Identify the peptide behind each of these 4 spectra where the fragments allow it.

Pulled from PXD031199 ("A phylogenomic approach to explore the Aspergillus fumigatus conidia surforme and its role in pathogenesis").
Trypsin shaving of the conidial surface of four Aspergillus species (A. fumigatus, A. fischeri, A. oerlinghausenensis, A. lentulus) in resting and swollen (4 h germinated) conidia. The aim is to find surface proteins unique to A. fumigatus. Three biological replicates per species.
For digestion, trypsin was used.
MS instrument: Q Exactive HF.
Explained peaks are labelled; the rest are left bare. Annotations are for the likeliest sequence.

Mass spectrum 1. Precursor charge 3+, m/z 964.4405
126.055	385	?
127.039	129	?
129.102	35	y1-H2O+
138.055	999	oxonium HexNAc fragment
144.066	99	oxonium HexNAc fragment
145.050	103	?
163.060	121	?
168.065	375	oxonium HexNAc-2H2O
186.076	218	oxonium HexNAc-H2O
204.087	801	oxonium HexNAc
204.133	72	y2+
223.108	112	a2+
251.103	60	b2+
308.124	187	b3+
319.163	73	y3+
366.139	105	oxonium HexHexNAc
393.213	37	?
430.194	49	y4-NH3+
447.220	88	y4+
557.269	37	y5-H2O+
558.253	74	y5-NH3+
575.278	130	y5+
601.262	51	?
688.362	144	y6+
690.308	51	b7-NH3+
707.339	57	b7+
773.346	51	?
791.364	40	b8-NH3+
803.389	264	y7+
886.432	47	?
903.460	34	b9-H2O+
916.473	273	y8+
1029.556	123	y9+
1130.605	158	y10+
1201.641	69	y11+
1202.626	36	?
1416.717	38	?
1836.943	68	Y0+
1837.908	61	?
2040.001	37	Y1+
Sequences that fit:
- SYGLTN[Glycan:HexNAc2Hex4]ATIIDIQQDGK (confidence 90%)
Explained intensity: 82%

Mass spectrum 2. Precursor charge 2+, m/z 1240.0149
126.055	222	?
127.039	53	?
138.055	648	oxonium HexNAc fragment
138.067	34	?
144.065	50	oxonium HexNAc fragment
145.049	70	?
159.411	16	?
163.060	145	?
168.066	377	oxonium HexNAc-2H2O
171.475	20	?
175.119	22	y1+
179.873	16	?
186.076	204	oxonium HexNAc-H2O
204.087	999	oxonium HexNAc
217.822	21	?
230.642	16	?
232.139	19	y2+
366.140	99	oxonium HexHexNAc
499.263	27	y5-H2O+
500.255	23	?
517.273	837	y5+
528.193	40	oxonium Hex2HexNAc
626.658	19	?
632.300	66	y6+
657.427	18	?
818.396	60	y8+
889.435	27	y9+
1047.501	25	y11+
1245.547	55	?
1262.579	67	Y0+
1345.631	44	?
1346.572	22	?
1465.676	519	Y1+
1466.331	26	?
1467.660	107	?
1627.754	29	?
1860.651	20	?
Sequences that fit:
- TN[Glycan:HexNAc2Hex5]GTASVDPSTGR (confidence 90%)
Explained intensity: 81%

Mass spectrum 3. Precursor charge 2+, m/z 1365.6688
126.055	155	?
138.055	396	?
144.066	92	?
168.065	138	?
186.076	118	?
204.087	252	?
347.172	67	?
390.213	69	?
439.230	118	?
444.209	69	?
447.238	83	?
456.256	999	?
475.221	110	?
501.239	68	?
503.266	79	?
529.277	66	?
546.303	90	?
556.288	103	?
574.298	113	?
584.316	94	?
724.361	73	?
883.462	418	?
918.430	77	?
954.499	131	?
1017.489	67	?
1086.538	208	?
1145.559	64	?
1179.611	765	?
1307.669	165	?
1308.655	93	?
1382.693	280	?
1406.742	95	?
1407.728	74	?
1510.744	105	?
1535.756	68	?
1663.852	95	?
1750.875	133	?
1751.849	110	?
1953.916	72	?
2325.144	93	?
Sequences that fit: no reliable match

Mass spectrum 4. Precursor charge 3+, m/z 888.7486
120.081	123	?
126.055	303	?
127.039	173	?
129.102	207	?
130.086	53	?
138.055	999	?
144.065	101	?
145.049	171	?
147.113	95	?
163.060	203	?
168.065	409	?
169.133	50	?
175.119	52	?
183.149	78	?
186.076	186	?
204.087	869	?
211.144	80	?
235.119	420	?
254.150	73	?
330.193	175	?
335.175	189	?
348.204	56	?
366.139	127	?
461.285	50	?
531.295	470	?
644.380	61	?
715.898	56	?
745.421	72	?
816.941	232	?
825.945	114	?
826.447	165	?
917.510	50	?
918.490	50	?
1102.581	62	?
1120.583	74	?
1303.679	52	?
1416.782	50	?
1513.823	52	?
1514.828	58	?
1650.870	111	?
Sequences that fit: not identified